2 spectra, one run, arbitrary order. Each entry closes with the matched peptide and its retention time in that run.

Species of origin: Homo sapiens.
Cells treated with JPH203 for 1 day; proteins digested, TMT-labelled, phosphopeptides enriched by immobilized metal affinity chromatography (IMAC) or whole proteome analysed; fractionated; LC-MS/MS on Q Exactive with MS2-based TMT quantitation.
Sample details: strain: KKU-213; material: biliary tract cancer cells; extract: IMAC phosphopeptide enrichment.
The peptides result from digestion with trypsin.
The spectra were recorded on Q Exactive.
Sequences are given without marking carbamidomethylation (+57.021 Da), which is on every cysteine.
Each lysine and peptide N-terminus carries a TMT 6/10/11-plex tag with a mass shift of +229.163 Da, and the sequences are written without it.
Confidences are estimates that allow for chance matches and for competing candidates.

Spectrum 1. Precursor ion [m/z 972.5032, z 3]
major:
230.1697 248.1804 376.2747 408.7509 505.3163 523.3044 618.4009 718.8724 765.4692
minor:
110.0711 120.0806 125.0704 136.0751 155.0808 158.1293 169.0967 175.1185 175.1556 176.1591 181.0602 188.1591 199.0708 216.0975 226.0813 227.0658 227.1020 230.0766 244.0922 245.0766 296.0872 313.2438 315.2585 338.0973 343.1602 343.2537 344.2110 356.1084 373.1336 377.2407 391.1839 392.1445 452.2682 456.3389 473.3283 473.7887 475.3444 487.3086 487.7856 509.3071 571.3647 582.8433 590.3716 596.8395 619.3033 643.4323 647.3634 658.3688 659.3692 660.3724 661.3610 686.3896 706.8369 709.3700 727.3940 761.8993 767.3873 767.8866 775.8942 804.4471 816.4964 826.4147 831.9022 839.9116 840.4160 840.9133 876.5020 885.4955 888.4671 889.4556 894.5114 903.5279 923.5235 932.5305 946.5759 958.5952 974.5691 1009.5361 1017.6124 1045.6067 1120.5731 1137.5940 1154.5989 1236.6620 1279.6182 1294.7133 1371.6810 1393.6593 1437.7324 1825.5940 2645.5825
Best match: NKDSAAFEDNEVQDEFLEK (almost certain)
Fragment assignments: 120.0806: immonium F, 216.0975: int(NE-CO), 226.0813: int(NE-H2O), 227.0658: int(ED-H2O), 230.0766: int(DN), 230.1697: cleaved tag, 244.0922: int(NE), 245.0766: int(ED), 343.1602: int(NEV), 344.2110: b1, 373.1336: int(QDE), 376.2747: y1, 392.1445: int(FED), 408.7509: b3++, 452.2682: b4++, 487.3086: y2-H2O, 487.7856: b5++, 505.3163: y2, 523.3044: b6++, 596.8395: b7++, 618.4009: y3, 661.3610: b8++, 718.8724: b9++, 765.4692: y4, 767.3873: b10-NH3++, 767.8866: b10-NH3++ 13C, 775.8942: b10++, 816.4964: b3, 831.9022: b11-NH3++, 840.4160: b11++, 840.9133: b11++ 13C, 876.5020: y5-H2O, 894.5114: y5, 903.5279: b4, 946.5759: a5, 974.5691: b5, 1009.5361: y6, 1017.6124: a6, 1045.6067: b6, 1120.5731: y7-NH3, 1137.5940: y7, 1236.6620: y8
Elution time: 73.3 minutes

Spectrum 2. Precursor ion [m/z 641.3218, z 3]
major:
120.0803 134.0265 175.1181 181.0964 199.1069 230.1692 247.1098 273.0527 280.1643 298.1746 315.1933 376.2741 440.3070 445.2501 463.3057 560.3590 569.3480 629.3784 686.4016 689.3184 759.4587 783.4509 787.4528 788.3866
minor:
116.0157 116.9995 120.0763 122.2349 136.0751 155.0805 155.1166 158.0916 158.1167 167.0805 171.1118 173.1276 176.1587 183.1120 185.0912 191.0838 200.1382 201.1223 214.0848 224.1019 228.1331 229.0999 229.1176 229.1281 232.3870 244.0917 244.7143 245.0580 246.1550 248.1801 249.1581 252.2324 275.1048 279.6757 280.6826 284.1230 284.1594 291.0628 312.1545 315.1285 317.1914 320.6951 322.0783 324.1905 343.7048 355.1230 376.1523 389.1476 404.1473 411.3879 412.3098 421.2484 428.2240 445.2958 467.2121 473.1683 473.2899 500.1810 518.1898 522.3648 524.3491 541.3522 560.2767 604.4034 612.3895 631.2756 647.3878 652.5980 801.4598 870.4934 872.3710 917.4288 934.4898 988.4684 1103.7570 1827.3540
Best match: PLEAFM(+15.99)AEVEDQAAR (almost certain)
Fragment assignments: 120.0803: immonium F, 158.0916: y1-NH3, 175.1181: y1, 229.1281: y2-NH3, 230.1692: cleaved tag, 246.1550: y2, 315.1285: int(DQA), 317.1914: y3, 412.3098: a2, 428.2240: y4-NH3, 440.3070: b2, 445.2501: y4, 541.3522: a3, 560.2767: y5, 569.3480: b3, 689.3184: y6, 759.4587: a5, 787.4528: b5, 788.3866: y7, 870.4934: b6-CH4SO, 917.4288: y8, 934.4898: b6, 988.4684: y9
Elution time: 87.9 minutes